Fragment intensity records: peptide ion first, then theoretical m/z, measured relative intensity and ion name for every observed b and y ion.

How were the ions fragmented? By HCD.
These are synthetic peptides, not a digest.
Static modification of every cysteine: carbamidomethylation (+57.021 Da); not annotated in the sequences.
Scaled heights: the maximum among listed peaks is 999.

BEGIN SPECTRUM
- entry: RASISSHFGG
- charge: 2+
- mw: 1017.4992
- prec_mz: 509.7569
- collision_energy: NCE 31
"mass","relative abundance","assignment"
"280.129","160","y3"
"370.196","999","b7 2+"
"417.188","50","y4"
"428.262","20","b4"
"443.730","320","b8 2+"
"472.241","200","b9 2+"
"504.220","10","y5"
"515.294","60","b5"
"602.326","410","b6"
"739.385","420","b7"
"791.368","10","y8"
END SPECTRUM

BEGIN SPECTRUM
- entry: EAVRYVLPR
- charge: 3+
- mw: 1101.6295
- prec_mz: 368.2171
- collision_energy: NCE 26
"mass","relative abundance","assignment"
"136.589","40","y2 2+"
"175.119","350","y1"
"193.132","20","y3 2+"
"272.172","999","y2"
"385.256","859","y3"
"402.248","410","y6 2+"
"451.782","320","y7 2+"
"484.324","140","y4"
"487.301","180","y8 2+"
"619.320","20","b5"
"647.388","110","y5"
"718.388","20","b6"
END SPECTRUM

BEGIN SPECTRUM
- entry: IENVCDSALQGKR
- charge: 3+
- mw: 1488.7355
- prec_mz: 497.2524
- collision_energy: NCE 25
"mass","relative abundance","assignment"
"175.119","20","y1"
"243.134","260","b2"
"357.177","60","b3"
"360.235","40","y3"
"380.227","30","y7 2+"
"437.741","30","y8 2+"
"456.245","20","b4"
"488.294","50","y4"
"517.756","280","y9 2+"
"567.290","150","y10 2+"
"601.378","30","y5"
"624.312","999","y11 2+"
"672.415","10","y6"
"688.833","490","y12 2+"
"759.447","40","y7"
"874.474","40","y8"
"1034.505","70","y9"
END SPECTRUM